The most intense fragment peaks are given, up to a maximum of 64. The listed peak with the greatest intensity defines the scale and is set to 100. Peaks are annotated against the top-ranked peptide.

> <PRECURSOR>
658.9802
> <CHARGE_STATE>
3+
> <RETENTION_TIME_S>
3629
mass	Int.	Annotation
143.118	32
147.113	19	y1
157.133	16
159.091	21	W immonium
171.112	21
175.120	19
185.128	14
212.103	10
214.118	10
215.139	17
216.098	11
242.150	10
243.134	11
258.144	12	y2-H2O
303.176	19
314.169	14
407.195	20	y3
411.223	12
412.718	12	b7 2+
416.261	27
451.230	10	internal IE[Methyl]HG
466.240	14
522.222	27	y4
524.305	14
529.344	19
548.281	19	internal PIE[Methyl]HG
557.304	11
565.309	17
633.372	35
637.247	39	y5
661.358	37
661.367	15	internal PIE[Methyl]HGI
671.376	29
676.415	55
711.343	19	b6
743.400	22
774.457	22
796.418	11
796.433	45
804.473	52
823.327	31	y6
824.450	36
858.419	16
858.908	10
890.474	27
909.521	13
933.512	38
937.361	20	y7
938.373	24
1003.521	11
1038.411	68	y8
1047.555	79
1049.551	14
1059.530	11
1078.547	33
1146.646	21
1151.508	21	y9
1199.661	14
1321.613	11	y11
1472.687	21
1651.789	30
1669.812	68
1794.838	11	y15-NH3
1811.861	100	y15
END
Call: YPIE[Methyl]HGIITNWDDMEK
P(correct): 80%
Other candidates: something else 20%
Observed mass: 1973.919 Da

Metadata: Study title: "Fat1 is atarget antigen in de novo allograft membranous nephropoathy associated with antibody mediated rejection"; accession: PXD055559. Sample organism: Homo sapiens. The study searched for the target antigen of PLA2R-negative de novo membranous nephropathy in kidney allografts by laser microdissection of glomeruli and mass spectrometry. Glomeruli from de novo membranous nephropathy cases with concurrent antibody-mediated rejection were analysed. Sample details: material: kidney allograft glomeruli (laser-microdissected, FFPE). Proteins were digested with trypsin. The spectra were recorded on Q Exactive.